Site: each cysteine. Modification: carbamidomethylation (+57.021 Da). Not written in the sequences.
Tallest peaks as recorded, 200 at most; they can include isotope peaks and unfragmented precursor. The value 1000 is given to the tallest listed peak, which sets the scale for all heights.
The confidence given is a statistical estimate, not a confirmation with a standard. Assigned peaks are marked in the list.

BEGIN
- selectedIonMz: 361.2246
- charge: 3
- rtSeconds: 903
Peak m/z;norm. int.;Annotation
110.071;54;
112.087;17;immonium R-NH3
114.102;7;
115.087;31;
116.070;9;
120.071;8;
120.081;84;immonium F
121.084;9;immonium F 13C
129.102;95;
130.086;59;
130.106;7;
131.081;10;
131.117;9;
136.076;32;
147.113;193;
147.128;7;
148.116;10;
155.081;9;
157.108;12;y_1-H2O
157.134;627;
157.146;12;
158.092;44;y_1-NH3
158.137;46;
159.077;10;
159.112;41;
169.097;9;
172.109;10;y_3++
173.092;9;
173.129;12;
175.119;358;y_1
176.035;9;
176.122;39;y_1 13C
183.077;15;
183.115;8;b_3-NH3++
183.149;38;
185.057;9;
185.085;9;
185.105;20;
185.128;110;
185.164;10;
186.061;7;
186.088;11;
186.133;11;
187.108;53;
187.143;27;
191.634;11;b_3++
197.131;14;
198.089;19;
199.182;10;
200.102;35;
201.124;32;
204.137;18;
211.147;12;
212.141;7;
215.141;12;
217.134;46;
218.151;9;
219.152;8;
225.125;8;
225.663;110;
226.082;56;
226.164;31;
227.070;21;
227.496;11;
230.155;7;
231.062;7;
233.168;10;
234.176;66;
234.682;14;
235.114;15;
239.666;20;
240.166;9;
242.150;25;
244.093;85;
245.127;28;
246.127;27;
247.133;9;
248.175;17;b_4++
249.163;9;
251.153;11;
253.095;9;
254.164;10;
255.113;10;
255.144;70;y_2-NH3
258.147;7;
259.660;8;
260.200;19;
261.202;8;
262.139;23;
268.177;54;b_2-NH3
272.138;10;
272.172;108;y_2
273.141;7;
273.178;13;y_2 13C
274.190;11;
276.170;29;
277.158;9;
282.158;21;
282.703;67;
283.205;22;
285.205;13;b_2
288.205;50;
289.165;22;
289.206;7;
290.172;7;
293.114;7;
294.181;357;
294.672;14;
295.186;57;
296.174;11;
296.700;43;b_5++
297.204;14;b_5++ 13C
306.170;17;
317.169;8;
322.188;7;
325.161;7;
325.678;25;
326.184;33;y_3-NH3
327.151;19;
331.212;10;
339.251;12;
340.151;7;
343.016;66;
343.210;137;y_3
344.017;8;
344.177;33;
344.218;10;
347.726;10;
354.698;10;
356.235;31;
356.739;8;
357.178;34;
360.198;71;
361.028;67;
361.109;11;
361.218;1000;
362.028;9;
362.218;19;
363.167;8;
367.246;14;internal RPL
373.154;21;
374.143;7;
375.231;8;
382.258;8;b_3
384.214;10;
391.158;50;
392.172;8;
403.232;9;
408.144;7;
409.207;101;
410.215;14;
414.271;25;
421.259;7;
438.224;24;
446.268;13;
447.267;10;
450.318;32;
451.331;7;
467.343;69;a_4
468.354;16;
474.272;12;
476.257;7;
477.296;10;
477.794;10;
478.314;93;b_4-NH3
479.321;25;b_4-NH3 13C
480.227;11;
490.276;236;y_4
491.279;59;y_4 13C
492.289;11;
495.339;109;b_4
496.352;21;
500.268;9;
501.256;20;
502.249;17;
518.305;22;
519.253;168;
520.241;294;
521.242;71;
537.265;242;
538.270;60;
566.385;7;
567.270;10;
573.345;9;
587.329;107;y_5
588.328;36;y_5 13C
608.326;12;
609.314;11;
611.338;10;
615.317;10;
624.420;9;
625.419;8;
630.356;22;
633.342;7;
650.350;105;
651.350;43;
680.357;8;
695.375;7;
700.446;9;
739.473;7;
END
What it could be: {"KRPLPFAPR": "99%"}
Elemental formula: C51H84N16O10
Theoretical neutral mass: 1080.6556 Da
Error: -3.4 ppm
Intensity explained: 22%
Cleavages seen: 7 of 8
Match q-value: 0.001
Source protein: Tankyrase 1 binding protein 1 (TNKS1BP1, A0A3Q1N4H7)
Specificity: one end was not made by the enzyme
Stretches of unproven order: K1-R2

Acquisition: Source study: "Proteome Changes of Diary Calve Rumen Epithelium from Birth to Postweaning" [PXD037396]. Taxon: Bos taurus. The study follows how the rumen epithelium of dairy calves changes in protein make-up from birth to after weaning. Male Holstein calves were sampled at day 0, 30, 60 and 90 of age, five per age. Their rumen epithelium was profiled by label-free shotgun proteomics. Recorded for this sample: strain: Holstein; material: rumen epithelium. Enzyme: trypsin. Instrument: Q Exactive HF; fragmentation: HCD.